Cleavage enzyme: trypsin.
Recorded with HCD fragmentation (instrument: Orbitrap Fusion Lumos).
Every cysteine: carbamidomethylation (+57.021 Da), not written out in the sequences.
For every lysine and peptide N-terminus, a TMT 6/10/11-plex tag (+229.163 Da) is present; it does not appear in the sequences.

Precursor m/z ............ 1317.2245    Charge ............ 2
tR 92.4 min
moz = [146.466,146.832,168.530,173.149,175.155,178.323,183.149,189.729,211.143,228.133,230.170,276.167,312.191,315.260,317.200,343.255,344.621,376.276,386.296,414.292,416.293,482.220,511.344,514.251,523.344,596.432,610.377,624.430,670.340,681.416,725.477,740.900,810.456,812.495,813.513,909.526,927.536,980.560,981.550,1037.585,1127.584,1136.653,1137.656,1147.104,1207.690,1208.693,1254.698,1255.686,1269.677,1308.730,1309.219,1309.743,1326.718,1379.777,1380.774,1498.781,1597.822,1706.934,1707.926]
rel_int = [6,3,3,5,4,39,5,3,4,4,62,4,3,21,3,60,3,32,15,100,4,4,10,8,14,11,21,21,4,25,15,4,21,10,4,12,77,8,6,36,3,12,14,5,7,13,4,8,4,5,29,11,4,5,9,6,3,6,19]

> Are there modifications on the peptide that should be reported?
No, nothing to report.

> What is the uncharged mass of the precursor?
2632.434 Da, which is the difference m/z − 1.00728 multiplied by 2.

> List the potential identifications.
LAPITSDPTEATAVGAVEASFK, probability 99%

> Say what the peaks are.
414.29 b2, 927.54 b7, 230.17 whole tag, 343.26 b1, 1037.59 y8, 376.28 y1, 681.42 y4, 315.26 a1, 810.46 y5, 610.38 y3, 624.43 b4, 725.48 b5, 386.30 a2, 523.34 y2, 1137.66 y9+i, 909.53 y6, 1136.65 y9, 596.43 a4, 511.34 b3, 980.56 y7, 514.25 PITSD internal, 1207.69 y10, 1308.73 y11, 183.15 PI-CO internal, 1379.78 y12, 211.14 PI internal, 228.13 AVG internal, 312.19 PIT internal

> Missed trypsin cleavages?
No.